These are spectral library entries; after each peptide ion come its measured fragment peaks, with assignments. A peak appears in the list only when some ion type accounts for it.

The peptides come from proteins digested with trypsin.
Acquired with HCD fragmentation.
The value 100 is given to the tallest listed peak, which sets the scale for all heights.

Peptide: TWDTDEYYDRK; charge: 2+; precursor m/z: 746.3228
129.1005 21 y1-H2O+
260.1387 82 a2+
288.1335 39 b2+
303.2120 24 y2+
581.3141 19 y4+
873.3997 28 y6+
988.4308 34 y7+
1089.4845 37 y8+
1204.5143 100 y9+
Confidence in the match: 99%

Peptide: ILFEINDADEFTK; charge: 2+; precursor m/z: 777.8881
120.0802 39 imm. F
129.1014 21 y1-H2O+
130.0862 7 y1-NH3+
147.1125 13 y1+
199.1799 100 a2+
215.1384 9 int EI-CO
227.1749 79 b2+
228.1334 9 int IN
233.1653 12 int LF-CO
243.1328 9 int EI
248.1618 16 y2+
249.1224 23 int FT
259.1076 6 int FE-H2O
261.1585 18 int LF
277.1178 60 int FE
374.2444 19 b3+
390.2036 24 int LFE
395.2304 17 y3+
503.2860 25 b4+
524.2704 19 y4+
639.2966 18 y5+
710.3366 23 y6+
825.3620 31 y7+
922.3860 12 y8-NH3+
939.4056 97 y8+
1052.4908 97 y9+
1163.5183 11 y10-H2O+
1181.5297 57 y10+
1328.6010 83 y11+
Confidence in the match: 99%